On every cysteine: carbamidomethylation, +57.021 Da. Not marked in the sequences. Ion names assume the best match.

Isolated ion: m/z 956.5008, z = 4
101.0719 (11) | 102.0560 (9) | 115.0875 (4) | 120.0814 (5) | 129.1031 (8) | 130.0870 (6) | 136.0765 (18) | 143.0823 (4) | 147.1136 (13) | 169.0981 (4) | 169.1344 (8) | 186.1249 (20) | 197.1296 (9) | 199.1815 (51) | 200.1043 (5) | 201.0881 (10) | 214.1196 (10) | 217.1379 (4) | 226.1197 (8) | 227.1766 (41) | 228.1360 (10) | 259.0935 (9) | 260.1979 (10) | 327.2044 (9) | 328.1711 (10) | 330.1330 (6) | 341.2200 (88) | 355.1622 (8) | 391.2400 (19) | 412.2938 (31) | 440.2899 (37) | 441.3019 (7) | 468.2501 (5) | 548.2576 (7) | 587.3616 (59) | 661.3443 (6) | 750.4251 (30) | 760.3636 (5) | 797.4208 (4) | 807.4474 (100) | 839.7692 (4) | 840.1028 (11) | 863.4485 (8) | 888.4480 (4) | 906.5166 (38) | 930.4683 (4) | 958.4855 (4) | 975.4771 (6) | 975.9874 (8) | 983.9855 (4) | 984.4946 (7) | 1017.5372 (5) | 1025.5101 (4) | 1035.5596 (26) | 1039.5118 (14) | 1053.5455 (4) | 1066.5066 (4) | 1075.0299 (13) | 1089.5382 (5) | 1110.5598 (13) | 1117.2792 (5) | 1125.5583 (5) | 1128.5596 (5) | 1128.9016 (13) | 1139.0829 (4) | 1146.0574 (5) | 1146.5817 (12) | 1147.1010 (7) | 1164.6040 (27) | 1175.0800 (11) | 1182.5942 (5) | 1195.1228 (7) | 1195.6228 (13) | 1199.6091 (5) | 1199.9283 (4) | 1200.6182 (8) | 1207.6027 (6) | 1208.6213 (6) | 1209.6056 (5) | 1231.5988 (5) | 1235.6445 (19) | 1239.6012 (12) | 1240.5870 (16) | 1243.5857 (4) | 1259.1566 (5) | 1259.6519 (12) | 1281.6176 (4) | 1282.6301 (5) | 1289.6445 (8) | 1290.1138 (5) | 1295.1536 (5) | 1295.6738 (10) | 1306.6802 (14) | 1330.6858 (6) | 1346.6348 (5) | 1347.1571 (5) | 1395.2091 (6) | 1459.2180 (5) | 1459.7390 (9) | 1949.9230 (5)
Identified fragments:
| m/z | ion |
|---|---|
| 101.0719 | Imm-Q |
| 102.0560 | Imm-E |
| 115.0875 | internal AA-28 |
| 129.1031 | y1-18 |
| 130.0870 | y1-17 |
| 136.0765 | Imm-Y |
| 143.0823 | internal AA |
| 147.1136 | y1 |
| 169.1344 | internal VP-28 |
| 186.1249 | internal KG |
| 197.1296 | internal VP |
| 199.1815 | a2 |
| 200.1043 | internal QA |
| 201.0881 | internal AE |
| 214.1196 | internal NV |
| 226.1197 | internal PQ |
| 227.1766 | b2 |
| 228.1360 | internal LN |
| 259.0935 | internal EE |
| 260.1979 | y2 |
| 327.2044 | internal LNV |
| 328.1711 | internal PVM |
| 330.1330 | internal DVD |
| 341.2200 | b3 |
| 355.1622 | internal PQE |
| 391.2400 | y3 |
| 412.2938 | a4 |
| 440.2899 | b4 |
| 468.2501 | internal PQEL |
| 587.3616 | y5 |
| 750.4251 | y6 |
| 807.4474 | y7 |
| 839.7692 | b22^3 |
| 840.1028 | b22^3 iso1 |
| 863.4485 | b23^3 |
| 906.5166 | y8 |
| 958.4855 | y18-18^2 |
| 1035.5596 | y9 |
| 1128.5596 | y30^3 |
| 1128.9016 | y30^3 iso1 |
| 1146.5817 | y10-18 |
| 1164.6040 | y10 |
| 1195.1228 | b21^2 |
| 1195.6228 | b21^2 iso1 |
| 1199.6091 | y32^3 |
| 1235.6445 | y11 |
| 1259.1566 | b22^2 |
| 1259.6519 | b22^2 iso1 |
| 1289.6445 | y12-17 |
| 1306.6802 | y12 |
Proposed peptides: {"ILNVPQELYEKGYVKDVDDGLQAAEEVGYPVMIK": "confident, 99%"}
PTMs: none | Formula: C173H272N40O55S | Monoisotopic mass: 3821.9437 Da | Precursor mass error: +7.9 ppm | Share of listed intensity explained: 74% | Taxon: Homo sapiens | Observed mass: 3821.974 Da | Order not shown by the fragments: P5-L21, P30-V31

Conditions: Sample from Homo sapiens. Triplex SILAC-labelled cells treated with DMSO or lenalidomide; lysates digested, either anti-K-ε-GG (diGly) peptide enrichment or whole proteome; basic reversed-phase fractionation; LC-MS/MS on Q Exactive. The sample: extract: whole proteome; method: triplex SILAC (light/medium/heavy), basic reversed-phase fractionation, Q Exactive; silac mix: light DMSO, medium lenalidomide 1 uM, heavy lenalidomide 10 uM; fraction: 15. Digestion was done with trypsin. The spectra were recorded with HCD fragmentation.